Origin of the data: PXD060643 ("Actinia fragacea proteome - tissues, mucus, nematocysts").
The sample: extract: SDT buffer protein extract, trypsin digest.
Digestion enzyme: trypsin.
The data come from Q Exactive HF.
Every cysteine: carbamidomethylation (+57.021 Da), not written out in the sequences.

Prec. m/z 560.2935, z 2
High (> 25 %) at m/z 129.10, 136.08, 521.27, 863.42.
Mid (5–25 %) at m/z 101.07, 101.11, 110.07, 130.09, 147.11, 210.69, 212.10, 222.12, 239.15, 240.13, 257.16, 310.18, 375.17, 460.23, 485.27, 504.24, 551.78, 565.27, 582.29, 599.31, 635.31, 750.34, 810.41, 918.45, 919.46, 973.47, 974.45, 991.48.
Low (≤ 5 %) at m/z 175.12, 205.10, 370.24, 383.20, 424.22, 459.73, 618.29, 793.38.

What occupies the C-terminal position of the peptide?
That is lysine (K).

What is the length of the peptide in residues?
The peptide is 9 residues long.

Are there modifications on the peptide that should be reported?
Nope.

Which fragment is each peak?
147.11 = y1 +K | 310.18 = y2 +Y | 424.22 = y3 +N | 521.27 = y4 +P | 635.31 = y5 +N | 750.34 = y6 +D | 863.42 = y7 +I | 991.48 = y8 +Q | 257.16 = b2 +KQ | 370.24 = b3 +I | 485.27 = b4 +D | 599.31 = b5 +N | 810.41 = b7 +PN | 973.47 = b8 +Y | 129.10 = y1-18 | 130.09 = y1-17 | 504.24 = y4-17 | 618.29 = y5-17 | 974.45 = y8-17 | 239.15 = b2-18 | 240.13 = b2-17 | 582.29 = b5-17 | 793.38 = b7-17 | 101.11 = a1 | 551.78 = parent-17^2 | 212.10 = internal-NP | 375.17 = internal-PNY | 101.07 = Imm-Q | 136.08 = Imm-Y

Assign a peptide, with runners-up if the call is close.
KQIDNPNYK
Confidence: very strong, 99%

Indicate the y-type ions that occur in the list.
y1, y2, y3, y4, y5, y6, y7 and y8.